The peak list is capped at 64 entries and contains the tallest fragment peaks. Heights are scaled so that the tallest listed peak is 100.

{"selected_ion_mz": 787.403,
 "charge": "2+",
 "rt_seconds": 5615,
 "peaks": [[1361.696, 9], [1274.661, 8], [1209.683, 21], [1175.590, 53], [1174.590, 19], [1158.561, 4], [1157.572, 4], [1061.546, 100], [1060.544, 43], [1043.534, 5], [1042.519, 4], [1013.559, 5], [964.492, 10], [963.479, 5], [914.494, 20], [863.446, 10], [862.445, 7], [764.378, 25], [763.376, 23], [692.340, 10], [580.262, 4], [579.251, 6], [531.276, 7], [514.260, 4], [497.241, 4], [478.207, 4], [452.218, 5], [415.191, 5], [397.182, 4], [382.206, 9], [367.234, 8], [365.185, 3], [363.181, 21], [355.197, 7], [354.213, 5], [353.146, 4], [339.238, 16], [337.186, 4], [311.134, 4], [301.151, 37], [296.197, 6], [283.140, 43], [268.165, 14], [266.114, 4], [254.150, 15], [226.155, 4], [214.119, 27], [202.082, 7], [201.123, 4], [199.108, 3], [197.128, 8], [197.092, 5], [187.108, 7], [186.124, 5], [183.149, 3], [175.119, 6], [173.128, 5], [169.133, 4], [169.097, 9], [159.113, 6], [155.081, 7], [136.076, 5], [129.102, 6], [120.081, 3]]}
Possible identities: not identified
Neutral mass: 1572.791 Da

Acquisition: The analysed material came from Dreissena rostriformis bugensis. Recorded for this sample: material: digestive gland. Proteins were cut into peptides with trypsin. Acquired on Q Exactive HF-X.